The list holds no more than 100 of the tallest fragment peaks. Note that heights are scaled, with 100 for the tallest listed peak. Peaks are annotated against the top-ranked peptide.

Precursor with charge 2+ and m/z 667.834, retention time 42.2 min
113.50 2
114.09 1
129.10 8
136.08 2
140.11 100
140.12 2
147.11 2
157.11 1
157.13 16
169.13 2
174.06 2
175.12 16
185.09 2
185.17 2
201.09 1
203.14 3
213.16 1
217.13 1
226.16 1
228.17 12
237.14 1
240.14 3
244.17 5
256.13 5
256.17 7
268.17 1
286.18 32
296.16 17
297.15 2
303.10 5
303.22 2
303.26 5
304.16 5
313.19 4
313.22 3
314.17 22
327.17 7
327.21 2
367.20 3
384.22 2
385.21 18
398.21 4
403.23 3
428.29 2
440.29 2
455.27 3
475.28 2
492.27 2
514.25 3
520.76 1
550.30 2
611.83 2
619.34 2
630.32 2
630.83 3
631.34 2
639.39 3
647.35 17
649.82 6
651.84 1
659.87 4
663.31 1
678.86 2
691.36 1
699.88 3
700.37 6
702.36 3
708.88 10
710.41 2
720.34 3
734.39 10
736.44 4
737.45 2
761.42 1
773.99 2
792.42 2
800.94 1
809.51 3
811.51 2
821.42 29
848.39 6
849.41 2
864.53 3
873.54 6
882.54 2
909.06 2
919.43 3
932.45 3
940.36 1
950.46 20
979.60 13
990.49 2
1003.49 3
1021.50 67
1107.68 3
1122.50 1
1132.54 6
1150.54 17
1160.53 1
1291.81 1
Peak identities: 175.12 -> y1; 304.16 -> y2; 403.23 -> y3; 550.30 -> y4; 647.35 -> y5; 734.39 -> y6; 821.42 -> y7; 950.46 -> y8; 1021.50 -> y9; 1150.54 -> y10; 314.17 -> b2; 385.21 -> b3; 514.25 -> b4; 932.45 -> b8; 157.11 -> y1-H2O; 630.32 -> y5-NH3; 1003.49 -> y9-H2O; 1132.54 -> y10-H2O; 296.16 -> b2-H2O; 297.15 -> b2-NH3; 367.20 -> b3-H2O; 157.13 -> a1; 286.18 -> a2; 185.09 -> internal-SP; 201.09 -> internal-EA
Proposed peptide: K(prop)EAESSPFVER
Certainty: 85%
Modified residues: propionylation on K1
Molecular formula: C58H91N15O21
Explained intensity: 49%
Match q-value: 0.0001
From protein: Endoplasmin (HSP90B1, P14625)
Position in protein: 547-557
Taxon: Homo sapiens
Precursor neutral mass: 1333.653 Da
Residues whose order the peaks leave open: none

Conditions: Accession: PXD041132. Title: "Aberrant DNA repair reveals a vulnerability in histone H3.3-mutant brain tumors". Biological source: Homo sapiens. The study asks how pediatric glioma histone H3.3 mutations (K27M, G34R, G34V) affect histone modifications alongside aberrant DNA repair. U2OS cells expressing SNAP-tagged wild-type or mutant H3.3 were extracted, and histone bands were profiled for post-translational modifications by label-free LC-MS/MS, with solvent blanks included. Recorded for this sample: strain: U2OS; material: cells (histone gel bands from total extract). The proteins underwent trypsin digestion. Data were collected with HCD fragmentation on Q Exactive HF.